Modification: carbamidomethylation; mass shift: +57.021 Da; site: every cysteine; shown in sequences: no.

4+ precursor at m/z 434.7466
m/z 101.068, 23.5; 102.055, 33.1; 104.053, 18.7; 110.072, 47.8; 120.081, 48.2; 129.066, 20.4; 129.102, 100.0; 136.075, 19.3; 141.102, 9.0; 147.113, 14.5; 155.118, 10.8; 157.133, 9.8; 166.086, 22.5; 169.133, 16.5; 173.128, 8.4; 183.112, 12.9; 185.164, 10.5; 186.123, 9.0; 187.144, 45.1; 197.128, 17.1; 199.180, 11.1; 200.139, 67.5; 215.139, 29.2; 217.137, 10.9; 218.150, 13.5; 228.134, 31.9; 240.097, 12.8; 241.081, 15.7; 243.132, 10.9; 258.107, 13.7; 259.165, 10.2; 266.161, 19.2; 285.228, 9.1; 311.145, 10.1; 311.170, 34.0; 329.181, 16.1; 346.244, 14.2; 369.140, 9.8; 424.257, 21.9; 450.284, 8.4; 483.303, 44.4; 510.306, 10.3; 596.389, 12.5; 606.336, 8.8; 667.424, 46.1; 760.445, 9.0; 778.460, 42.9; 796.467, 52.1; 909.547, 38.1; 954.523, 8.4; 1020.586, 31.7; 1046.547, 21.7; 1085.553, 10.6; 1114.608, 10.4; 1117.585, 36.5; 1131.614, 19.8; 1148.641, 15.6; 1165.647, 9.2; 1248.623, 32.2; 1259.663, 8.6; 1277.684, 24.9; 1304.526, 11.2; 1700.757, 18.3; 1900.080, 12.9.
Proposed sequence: NITLQEQIEAIHKAK (confidence 99%)
Error: -3.2 ppm; Cleavages seen: 10 of 14; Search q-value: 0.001; Protein's organism: Mus musculus; Residues the ladder does not order: N1-I2, L4-Q7
Peak assignments: 147.11 y1+ +K, 218.15 y2+ +A, 346.24 y3+ +K, 483.30 y4+ +H, 596.39 y5+ +I, 667.42 y6+ +A, 796.47 y7+ +E, 266.16 y7+++, 909.55 y8+ +I, 228.13 b2+ +NI, 329.18 b3+ +T, 129.10 y1-H2O+, 778.46 y7-H2O+, 1020.59 y9-NH3+, 510.31 y9-H2O++, 1148.64 y10-H2O+, 1277.68 y11-NH3+, 311.17 b3-H2O+, 424.26 b4-H2O+, 200.14 a2+, 187.14 internal-IT-CO, 197.13 internal-IT-H2O, 215.14 internal-IT, 240.10 internal-QE-H2O, 243.13 internal-IE, 258.11 internal-QE, 450.28 internal-AIHK, 102.06 E immonium, 110.07 H immonium

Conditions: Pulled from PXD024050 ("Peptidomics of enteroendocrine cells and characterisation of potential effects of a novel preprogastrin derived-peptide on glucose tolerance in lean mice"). The sample was taken from Mus musculus. Take into account that no protease digestion was applied to these peptides. Acquisition instrument: Q Exactive.